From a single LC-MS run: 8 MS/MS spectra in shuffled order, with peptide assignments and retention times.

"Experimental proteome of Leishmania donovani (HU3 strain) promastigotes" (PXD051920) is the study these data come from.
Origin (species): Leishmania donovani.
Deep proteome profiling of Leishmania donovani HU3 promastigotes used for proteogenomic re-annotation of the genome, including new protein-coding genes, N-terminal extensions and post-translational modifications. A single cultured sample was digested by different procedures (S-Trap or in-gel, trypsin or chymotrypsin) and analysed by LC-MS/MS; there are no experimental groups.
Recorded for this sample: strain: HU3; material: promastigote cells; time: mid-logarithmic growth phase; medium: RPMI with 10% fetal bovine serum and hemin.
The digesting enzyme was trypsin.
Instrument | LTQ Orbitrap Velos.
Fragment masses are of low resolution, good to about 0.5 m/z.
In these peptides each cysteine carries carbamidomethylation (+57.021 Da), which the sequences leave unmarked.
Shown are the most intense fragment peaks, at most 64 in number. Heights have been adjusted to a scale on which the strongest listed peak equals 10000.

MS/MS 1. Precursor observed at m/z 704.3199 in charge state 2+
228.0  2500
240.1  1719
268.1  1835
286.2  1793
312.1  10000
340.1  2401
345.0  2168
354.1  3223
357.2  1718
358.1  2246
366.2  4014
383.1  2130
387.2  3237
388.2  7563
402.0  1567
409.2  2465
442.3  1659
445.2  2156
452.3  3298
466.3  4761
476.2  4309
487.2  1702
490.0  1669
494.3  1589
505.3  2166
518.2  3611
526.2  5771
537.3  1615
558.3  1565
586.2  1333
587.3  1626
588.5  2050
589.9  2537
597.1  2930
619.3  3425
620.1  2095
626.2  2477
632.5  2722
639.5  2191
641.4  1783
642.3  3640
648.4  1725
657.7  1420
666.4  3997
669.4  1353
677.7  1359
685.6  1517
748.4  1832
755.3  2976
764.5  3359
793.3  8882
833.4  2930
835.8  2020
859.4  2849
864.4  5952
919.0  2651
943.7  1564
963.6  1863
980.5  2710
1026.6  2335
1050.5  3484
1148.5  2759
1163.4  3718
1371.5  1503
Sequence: EDLADASSTENQK (prob. 0.99)
Ion assignments:
228.0  2500 ?
240.1  1719 ?
268.1  1835 ?
286.2  1793 ?
312.1  10000 ?
340.1  2401 b3-H2O+
345.0  2168 ?
354.1  3223 y6++
357.2  1718 ?
358.1  2246 b3+
366.2  4014 ?
383.1  2130 ?
387.2  3237 ?
388.2  7563 ?
402.0  1567 ?
409.2  2465 ?
442.3  1659 ?
445.2  2156 ?
452.3  3298 ?
466.3  4761 ?
476.2  4309 ?
487.2  1702 ?
490.0  1669 ?
494.3  1589 ?
505.3  2166 ?
518.2  3611 y4+
526.2  5771 b5-H2O+ or y10++
537.3  1615 ?
558.3  1565 ?
586.2  1333 ?
587.3  1626 ?
588.5  2050 ?
589.9  2537 ?
597.1  2930 ?
619.3  3425 y5+
620.1  2095 ?
626.2  2477 ?
632.5  2722 ?
639.5  2191 ?
641.4  1783 ?
642.3  3640 ?
648.4  1725 ?
657.7  1420 ?
666.4  3997 ?
669.4  1353 ?
677.7  1359 ?
685.6  1517 ?
748.4  1832 ?
755.3  2976 ?
764.5  3359 ?
793.3  8882 y7+
833.4  2930 ?
835.8  2020 ?
859.4  2849 ?
864.4  5952 y8+
919.0  2651 ?
943.7  1564 ?
963.6  1863 ?
980.5  2710 ?
1026.6  2335 ?
1050.5  3484 y10+
1148.5  2759 ?
1163.4  3718 y11+
1371.5  1503 ?
Elution time: 39.2 minutes

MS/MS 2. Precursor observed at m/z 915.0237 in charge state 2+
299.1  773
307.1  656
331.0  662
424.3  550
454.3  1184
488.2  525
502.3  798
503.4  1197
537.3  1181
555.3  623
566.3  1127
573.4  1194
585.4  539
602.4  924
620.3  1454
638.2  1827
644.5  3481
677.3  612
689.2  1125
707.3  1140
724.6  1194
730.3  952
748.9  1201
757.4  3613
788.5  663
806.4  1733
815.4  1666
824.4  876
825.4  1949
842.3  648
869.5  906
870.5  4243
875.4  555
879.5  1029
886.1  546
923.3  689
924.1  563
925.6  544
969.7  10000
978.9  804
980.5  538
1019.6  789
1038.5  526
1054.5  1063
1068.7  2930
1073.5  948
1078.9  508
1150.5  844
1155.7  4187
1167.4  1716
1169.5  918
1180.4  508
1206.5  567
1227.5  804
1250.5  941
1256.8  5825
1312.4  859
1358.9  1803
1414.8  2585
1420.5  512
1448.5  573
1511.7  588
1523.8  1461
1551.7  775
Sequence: EIGDGTTSVVILAAELLK (prob. 0.99)
Ion assignments:
299.1  773 ?
307.1  656 ?
331.0  662 ?
424.3  550 ?
454.3  1184 b5-H2O+
488.2  525 ?
502.3  798 y4+
503.4  1197 ?
537.3  1181 ?
555.3  623 ?
566.3  1127 ?
573.4  1194 y5+
585.4  539 ?
602.4  924 ?
620.3  1454 ?
638.2  1827 ?
644.5  3481 y6+
677.3  612 ?
689.2  1125 ?
707.3  1140 ?
724.6  1194 ?
730.3  952 ?
748.9  1201 ?
757.4  3613 y7+
788.5  663 ?
806.4  1733 ?
815.4  1666 ?
824.4  876 ?
825.4  1949 ?
842.3  648 ?
869.5  906 ?
870.5  4243 y8+
875.4  555 ?
879.5  1029 ?
886.1  546 ?
923.3  689 ?
924.1  563 ?
925.6  544 ?
969.7  10000 y9+
978.9  804 ?
980.5  538 ?
1019.6  789 ?
1038.5  526 ?
1054.5  1063 b11-H2O+
1068.7  2930 y10+
1073.5  948 ?
1078.9  508 ?
1150.5  844 ?
1155.7  4187 y11+
1167.4  1716 ?
1169.5  918 ?
1180.4  508 ?
1206.5  567 ?
1227.5  804 ?
1250.5  941 ?
1256.8  5825 y12+
1312.4  859 ?
1358.9  1803 ?
1414.8  2585 y14+
1420.5  512 ?
1448.5  573 ?
1511.7  588 y15-H2O+
1523.8  1461 ?
1551.7  775 b16-H2O+
Elution time: 190.5 minutes

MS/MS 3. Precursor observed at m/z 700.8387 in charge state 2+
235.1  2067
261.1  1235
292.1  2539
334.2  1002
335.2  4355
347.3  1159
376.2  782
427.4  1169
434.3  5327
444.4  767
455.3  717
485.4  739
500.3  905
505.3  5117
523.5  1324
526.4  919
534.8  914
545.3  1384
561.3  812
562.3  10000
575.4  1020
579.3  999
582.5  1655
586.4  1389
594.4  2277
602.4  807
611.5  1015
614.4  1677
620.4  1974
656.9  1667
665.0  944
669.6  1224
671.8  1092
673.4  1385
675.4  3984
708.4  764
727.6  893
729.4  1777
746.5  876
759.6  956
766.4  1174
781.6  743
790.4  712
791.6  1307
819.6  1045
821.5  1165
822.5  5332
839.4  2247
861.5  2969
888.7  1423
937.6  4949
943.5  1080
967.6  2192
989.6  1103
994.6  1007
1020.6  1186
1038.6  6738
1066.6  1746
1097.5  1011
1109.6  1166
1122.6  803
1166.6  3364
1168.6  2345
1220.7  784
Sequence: YAGATDFLQVCR (prob. 0.99)
Ion assignments:
235.1  2067 b2+
261.1  1235 ?
292.1  2539 b3+
334.2  1002 ?
335.2  4355 y2+
347.3  1159 ?
376.2  782 ?
427.4  1169 ?
434.3  5327 y3+
444.4  767 ?
455.3  717 ?
485.4  739 ?
500.3  905 ?
505.3  5117 ?
523.5  1324 ?
526.4  919 ?
534.8  914 ?
545.3  1384 y4-NH3+
561.3  812 b6-H2O+
562.3  10000 y4+
575.4  1020 ?
579.3  999 b6+
582.5  1655 ?
586.4  1389 ?
594.4  2277 ?
602.4  807 ?
611.5  1015 ?
614.4  1677 ?
620.4  1974 ?
656.9  1667 ?
665.0  944 ?
669.6  1224 ?
671.8  1092 ?
673.4  1385 ?
675.4  3984 y5+
708.4  764 b7-H2O+
727.6  893 ?
729.4  1777 ?
746.5  876 ?
759.6  956 ?
766.4  1174 ?
781.6  743 ?
790.4  712 ?
791.6  1307 ?
819.6  1045 ?
821.5  1165 b8-H2O+
822.5  5332 y6+
839.4  2247 b8+
861.5  2969 ?
888.7  1423 ?
937.6  4949 y7+
943.5  1080 ?
967.6  2192 b9+
989.6  1103 ?
994.6  1007 ?
1020.6  1186 y8-H2O+
1038.6  6738 y8+
1066.6  1746 b10+
1097.5  1011 ?
1109.6  1166 y9+
1122.6  803 ?
1166.6  3364 y10+
1168.6  2345 ?
1220.7  784 y11-NH3+
Elution time: 122.7 minutes

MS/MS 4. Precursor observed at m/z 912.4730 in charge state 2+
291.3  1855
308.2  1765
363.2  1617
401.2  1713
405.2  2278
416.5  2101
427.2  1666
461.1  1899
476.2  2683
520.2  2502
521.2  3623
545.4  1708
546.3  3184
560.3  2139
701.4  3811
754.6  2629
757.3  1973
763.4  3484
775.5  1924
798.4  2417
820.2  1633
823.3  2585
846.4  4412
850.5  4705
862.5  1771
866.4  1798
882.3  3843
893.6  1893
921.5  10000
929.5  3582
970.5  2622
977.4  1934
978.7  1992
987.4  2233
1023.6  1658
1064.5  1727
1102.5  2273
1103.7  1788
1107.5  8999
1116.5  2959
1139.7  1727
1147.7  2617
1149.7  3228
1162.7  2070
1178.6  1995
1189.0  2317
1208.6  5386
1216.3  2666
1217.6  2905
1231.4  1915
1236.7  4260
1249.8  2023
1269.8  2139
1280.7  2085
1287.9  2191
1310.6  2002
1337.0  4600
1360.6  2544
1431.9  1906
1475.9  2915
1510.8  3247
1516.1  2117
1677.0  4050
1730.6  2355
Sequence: FSNPSEQIASFAASIVR (prob. 0.98)
Ion assignments:
291.3  1855 ?
308.2  1765 ?
363.2  1617 ?
401.2  1713 ?
405.2  2278 ?
416.5  2101 ?
427.2  1666 ?
461.1  1899 ?
476.2  2683 ?
520.2  2502 ?
521.2  3623 ?
545.4  1708 y5+
546.3  3184 ?
560.3  2139 ?
701.4  3811 ?
754.6  2629 ?
757.3  1973 ?
763.4  3484 y7+
775.5  1924 ?
798.4  2417 ?
820.2  1633 ?
823.3  2585 ?
846.4  4412 ?
850.5  4705 y8+
862.5  1771 ?
866.4  1798 ?
882.3  3843 ?
893.6  1893 ?
921.5  10000 y9+
929.5  3582 ?
970.5  2622 ?
977.4  1934 ?
978.7  1992 ?
987.4  2233 ?
1023.6  1658 ?
1064.5  1727 ?
1102.5  2273 ?
1103.7  1788 ?
1107.5  8999 ?
1116.5  2959 ?
1139.7  1727 ?
1147.7  2617 ?
1149.7  3228 ?
1162.7  2070 y11+
1178.6  1995 ?
1189.0  2317 ?
1208.6  5386 b11+
1216.3  2666 ?
1217.6  2905 ?
1231.4  1915 ?
1236.7  4260 ?
1249.8  2023 ?
1269.8  2139 ?
1280.7  2085 ?
1287.9  2191 ?
1310.6  2002 ?
1337.0  4600 ?
1360.6  2544 ?
1431.9  1906 ?
1475.9  2915 y14+
1510.8  3247 ?
1516.1  2117 ?
1677.0  4050 y16+
1730.6  2355 ?
Elution time: 176.5 minutes

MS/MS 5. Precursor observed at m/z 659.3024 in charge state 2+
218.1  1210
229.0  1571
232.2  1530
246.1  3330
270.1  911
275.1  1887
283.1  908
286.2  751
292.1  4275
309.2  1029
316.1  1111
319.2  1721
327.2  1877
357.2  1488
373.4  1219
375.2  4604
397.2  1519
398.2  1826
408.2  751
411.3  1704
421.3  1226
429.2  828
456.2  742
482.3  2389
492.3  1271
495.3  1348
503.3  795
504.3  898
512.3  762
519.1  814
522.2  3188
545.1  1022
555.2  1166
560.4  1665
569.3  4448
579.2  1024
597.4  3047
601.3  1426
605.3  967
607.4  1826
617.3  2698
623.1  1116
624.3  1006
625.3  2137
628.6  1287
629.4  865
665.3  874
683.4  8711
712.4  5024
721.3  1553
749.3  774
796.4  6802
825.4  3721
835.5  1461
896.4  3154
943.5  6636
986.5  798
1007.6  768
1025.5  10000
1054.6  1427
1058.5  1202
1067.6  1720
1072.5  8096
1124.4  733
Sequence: NMEFLNSYSGR (prob. 0.99)
Ion assignments:
218.1  1210 a2+
229.0  1571 ?
232.2  1530 y2+
246.1  3330 b2+
270.1  911 ?
275.1  1887 ?
283.1  908 ?
286.2  751 ?
292.1  4275 ?
309.2  1029 ?
316.1  1111 ?
319.2  1721 y3+
327.2  1877 ?
357.2  1488 ?
373.4  1219 ?
375.2  4604 b3+
397.2  1519 ?
398.2  1826 ?
408.2  751 ?
411.3  1704 ?
421.3  1226 ?
429.2  828 ?
456.2  742 ?
482.3  2389 y4+
492.3  1271 ?
495.3  1348 ?
503.3  795 ?
504.3  898 b4-H2O+
512.3  762 ?
519.1  814 ?
522.2  3188 b4+
545.1  1022 ?
555.2  1166 ?
560.4  1665 ?
569.3  4448 y5+
579.2  1024 ?
597.4  3047 ?
601.3  1426 ?
605.3  967 ?
607.4  1826 ?
617.3  2698 b5-H2O+
623.1  1116 ?
624.3  1006 ?
625.3  2137 ?
628.6  1287 ?
629.4  865 ?
665.3  874 y6-H2O+
683.4  8711 y6+
712.4  5024 ?
721.3  1553 a6+
749.3  774 b6+
796.4  6802 y7+
825.4  3721 ?
835.5  1461 ?
896.4  3154 ?
943.5  6636 y8+
986.5  798 ?
1007.6  768 ?
1025.5  10000 ?
1054.6  1427 ?
1058.5  1202 a9+
1067.6  1720 ?
1072.5  8096 y9+
1124.4  733 ?
Elution time: 112.9 minutes

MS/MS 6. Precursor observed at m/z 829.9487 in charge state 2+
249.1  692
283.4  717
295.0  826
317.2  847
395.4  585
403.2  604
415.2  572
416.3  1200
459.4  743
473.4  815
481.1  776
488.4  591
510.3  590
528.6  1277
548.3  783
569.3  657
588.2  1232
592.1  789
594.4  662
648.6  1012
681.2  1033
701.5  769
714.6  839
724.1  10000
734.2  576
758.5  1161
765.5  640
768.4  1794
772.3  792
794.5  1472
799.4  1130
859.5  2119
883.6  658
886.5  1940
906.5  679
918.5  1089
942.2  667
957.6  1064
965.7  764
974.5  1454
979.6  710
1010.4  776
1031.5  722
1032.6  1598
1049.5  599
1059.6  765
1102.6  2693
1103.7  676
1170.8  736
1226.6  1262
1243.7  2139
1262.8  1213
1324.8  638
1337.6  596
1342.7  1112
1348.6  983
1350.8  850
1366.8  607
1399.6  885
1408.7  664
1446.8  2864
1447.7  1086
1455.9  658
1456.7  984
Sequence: VLPSCQDTGTAIVLGK (prob. 0.99)
Ion assignments:
249.1  692 ?
283.4  717 ?
295.0  826 ?
317.2  847 y3+
395.4  585 ?
403.2  604 ?
415.2  572 ?
416.3  1200 y4+
459.4  743 ?
473.4  815 ?
481.1  776 ?
488.4  591 ?
510.3  590 ?
528.6  1277 ?
548.3  783 ?
569.3  657 ?
588.2  1232 ?
592.1  789 ?
594.4  662 ?
648.6  1012 ?
681.2  1033 ?
701.5  769 y7+
714.6  839 ?
724.1  10000 y14++
734.2  576 ?
758.5  1161 y8+
765.5  640 ?
768.4  1794 ?
772.3  792 a7+
794.5  1472 ?
799.4  1130 ?
859.5  2119 y9+
883.6  658 ?
886.5  1940 ?
906.5  679 ?
918.5  1089 ?
942.2  667 ?
957.6  1064 y10-NH3+
965.7  764 ?
974.5  1454 y10+
979.6  710 ?
1010.4  776 ?
1031.5  722 a10+
1032.6  1598 ?
1049.5  599 ?
1059.6  765 b10+
1102.6  2693 y11+
1103.7  676 y11+ iso1
1170.8  736 ?
1226.6  1262 b12-NH3+
1243.7  2139 b12+
1262.8  1213 y12+
1324.8  638 b13-H2O+
1337.6  596 ?
1342.7  1112 b13+
1348.6  983 ?
1350.8  850 ?
1366.8  607 ?
1399.6  885 ?
1408.7  664 ?
1446.8  2864 y14+
1447.7  1086 y14+ iso1
1455.9  658 b14+
1456.7  984 ?
Elution time: 109.5 minutes

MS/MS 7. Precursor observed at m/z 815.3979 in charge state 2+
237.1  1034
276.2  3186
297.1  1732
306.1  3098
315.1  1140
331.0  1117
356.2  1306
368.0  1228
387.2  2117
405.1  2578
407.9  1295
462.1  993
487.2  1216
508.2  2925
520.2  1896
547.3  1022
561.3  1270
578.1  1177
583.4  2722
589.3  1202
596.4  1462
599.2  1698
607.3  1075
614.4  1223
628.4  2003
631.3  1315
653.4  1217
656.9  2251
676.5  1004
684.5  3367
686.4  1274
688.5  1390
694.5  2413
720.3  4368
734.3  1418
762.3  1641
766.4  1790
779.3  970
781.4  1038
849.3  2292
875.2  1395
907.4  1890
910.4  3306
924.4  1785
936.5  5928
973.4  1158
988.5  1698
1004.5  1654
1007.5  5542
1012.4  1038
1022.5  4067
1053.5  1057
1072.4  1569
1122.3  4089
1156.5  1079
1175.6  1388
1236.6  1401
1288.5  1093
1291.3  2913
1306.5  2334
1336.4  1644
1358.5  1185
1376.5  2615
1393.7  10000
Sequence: VHSALDASELSDETR (prob. 0.99)
Ion assignments:
237.1  1034 b2+
276.2  3186 y2+
297.1  1732 ?
306.1  3098 b3-H2O+
315.1  1140 ?
331.0  1117 ?
356.2  1306 ?
368.0  1228 ?
387.2  2117 y3-H2O+
405.1  2578 y3+
407.9  1295 ?
462.1  993 ?
487.2  1216 ?
508.2  2925 b5+
520.2  1896 y4+
547.3  1022 ?
561.3  1270 ?
578.1  1177 ?
583.4  2722 ?
589.3  1202 ?
596.4  1462 ?
599.2  1698 ?
607.3  1075 y5+
614.4  1223 ?
628.4  2003 ?
631.3  1315 ?
653.4  1217 ?
656.9  2251 ?
676.5  1004 ?
684.5  3367 ?
686.4  1274 ?
688.5  1390 ?
694.5  2413 b7+
720.3  4368 y6+
734.3  1418 ?
762.3  1641 ?
766.4  1790 ?
779.3  970 ?
781.4  1038 b8+
849.3  2292 y7+
875.2  1395 ?
907.4  1890 ?
910.4  3306 b9+
924.4  1785 ?
936.5  5928 y8+
973.4  1158 ?
988.5  1698 ?
1004.5  1654 ?
1007.5  5542 y9+
1012.4  1038 ?
1022.5  4067 ?
1053.5  1057 ?
1072.4  1569 ?
1122.3  4089 y10+
1156.5  1079 ?
1175.6  1388 ?
1236.6  1401 ?
1288.5  1093 y12-H2O+
1291.3  2913 ?
1306.5  2334 y12+
1336.4  1644 ?
1358.5  1185 ?
1376.5  2615 y13-NH3+
1393.7  10000 y13+
Elution time: 77.5 minutes

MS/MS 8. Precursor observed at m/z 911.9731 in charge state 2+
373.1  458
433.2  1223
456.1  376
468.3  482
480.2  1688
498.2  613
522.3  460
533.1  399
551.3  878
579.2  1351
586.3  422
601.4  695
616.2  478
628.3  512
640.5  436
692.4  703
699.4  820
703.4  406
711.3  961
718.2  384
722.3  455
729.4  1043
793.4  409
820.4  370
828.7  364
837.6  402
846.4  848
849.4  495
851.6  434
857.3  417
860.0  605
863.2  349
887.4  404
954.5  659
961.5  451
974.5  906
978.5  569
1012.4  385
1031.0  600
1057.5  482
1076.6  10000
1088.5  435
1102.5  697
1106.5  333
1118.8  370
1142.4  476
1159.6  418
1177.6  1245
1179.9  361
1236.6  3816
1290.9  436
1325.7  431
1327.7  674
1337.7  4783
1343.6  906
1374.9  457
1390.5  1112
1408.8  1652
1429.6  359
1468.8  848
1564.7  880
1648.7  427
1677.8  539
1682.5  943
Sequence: ITSLATCPEGTIVFADK (prob. 0.99)
Ion assignments:
373.1  458 ?
433.2  1223 ?
456.1  376 ?
468.3  482 b5-H2O+
480.2  1688 y4+
498.2  613 ?
522.3  460 ?
533.1  399 ?
551.3  878 ?
579.2  1351 y5+
586.3  422 ?
601.4  695 ?
616.2  478 ?
628.3  512 ?
640.5  436 ?
692.4  703 y6+
699.4  820 ?
703.4  406 ?
711.3  961 ?
718.2  384 ?
722.3  455 ?
729.4  1043 b7-H2O+
793.4  409 y7+
820.4  370 ?
828.7  364 ?
837.6  402 ?
846.4  848 y16-H2O++
849.4  495 ?
851.6  434 ?
857.3  417 ?
860.0  605 ?
863.2  349 ?
887.4  404 ?
954.5  659 ?
961.5  451 y9-H2O+
974.5  906 ?
978.5  569 ?
1012.4  385 b10-H2O+
1031.0  600 ?
1057.5  482 ?
1076.6  10000 y10+
1088.5  435 ?
1102.5  697 ?
1106.5  333 ?
1118.8  370 ?
1142.4  476 ?
1159.6  418 ?
1177.6  1245 ?
1179.9  361 ?
1236.6  3816 y11+
1290.9  436 ?
1325.7  431 b13-H2O+
1327.7  674 ?
1337.7  4783 y12+
1343.6  906 b13+
1374.9  457 ?
1390.5  1112 ?
1408.8  1652 y13+
1429.6  359 ?
1468.8  848 ?
1564.7  880 ?
1648.7  427 ?
1677.8  539 ?
1682.5  943 ?
Elution time: 136.8 minutes